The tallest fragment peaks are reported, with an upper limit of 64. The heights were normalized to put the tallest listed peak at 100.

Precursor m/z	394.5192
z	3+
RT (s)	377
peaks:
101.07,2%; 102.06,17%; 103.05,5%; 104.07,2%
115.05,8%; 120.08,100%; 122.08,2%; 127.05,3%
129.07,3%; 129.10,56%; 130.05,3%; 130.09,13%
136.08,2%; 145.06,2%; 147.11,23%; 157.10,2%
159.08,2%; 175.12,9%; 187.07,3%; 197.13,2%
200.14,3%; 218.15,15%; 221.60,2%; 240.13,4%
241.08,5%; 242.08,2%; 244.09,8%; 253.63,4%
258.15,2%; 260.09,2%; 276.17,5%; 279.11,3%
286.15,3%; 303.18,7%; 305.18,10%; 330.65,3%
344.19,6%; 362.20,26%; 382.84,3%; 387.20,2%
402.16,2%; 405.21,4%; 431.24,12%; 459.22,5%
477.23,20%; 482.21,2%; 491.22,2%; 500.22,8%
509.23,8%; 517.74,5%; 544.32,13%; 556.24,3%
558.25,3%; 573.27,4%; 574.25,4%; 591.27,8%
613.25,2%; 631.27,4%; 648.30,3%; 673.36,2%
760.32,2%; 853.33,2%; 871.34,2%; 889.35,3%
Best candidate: FKEEGNDGSAK 99%
Mods: none | Chemical formula: C49H76N14O20 | Calculated monoisotopic mass: 1180.5360 Da | Intensity explained: 72% | Bond coverage: 10 of 10 | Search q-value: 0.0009 | Protein match: phosphopyruvate hydratase (AXG93_1783s1050, A0A176VF03) | Residues: 447-457 | Neutral mass: 1180.536 Da | Termini: one end was not made by the enzyme
Peaks accounted for:
immonium F 120.08
y1-H2O 129.10
y4 362.20
y1 147.11
y5 477.23
immonium E 102.06
y2 218.15
y1-NH3 130.09
y3 305.18
b5 591.27
y4-H2O 344.19
b2 276.17
y10++ 517.74
y5-H2O 459.22
b5-NH3 574.25
int. KE-H2O 240.13
b3 405.21
b5-H2O 573.27
y7-NH3 631.27
int. EG 187.07
y9-NH3 889.35
y2-H2O 200.14
int. GS-H2O 127.05
y7 648.30
int. SA 159.08
int. KE 258.15
int. DGS-H2O 242.08
b7-NH3++ 402.16
int. GS 145.06
int. DGS 260.09
y8-NH3 760.32

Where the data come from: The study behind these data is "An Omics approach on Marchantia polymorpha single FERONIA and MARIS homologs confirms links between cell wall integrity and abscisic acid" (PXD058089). The sample derives from Marchantia polymorpha. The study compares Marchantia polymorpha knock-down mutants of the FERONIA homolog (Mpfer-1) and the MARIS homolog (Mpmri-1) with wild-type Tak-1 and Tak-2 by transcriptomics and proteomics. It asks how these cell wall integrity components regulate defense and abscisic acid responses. Conditions of this sample: run type: fraction series; material: thallus with rhizoids; pooled conditions: Tak-1, Tak-2, Mpfer-1, Mpmri-1; extract: strong cation exchange fractionation; fraction: SCX fraction 6. The protease used was trypsin. How were the spectra acquired? On Q Exactive Plus, using HCD.